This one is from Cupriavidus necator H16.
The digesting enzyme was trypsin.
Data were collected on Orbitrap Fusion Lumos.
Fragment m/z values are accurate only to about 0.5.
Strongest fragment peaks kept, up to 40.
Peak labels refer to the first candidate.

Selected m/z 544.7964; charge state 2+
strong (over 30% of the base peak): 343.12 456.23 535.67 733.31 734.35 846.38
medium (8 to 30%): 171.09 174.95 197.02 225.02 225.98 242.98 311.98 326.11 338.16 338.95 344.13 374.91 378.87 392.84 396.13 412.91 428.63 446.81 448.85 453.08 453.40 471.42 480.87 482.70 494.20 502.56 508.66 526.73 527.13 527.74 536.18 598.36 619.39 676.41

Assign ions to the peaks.
174.95 -> y1, 343.12 -> y3, 456.23 -> y4, 619.39 -> y5, 676.41 -> y6, 733.31 -> y7, 846.38 -> y8, 480.87 -> y9^2, 242.98 -> b2, 326.11 -> y3-NH3, 225.02 -> b2-H2O, 338.16 -> b3-H2O, 396.13 -> b4-NH3, 453.08 -> b5-NH3, 535.67 -> prec-H2O^2, 734.35 -> y7 M+1

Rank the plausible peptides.
QNLGGYLPAR
Estimated confidence: 99%
Also possible: none

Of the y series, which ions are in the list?
y1, y3, y4, y5, y6, y7, y8 and y9.

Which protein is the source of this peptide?
Pyruvate dehydrogenase E1 component (pdhA, Q59097), residues 462 to 471.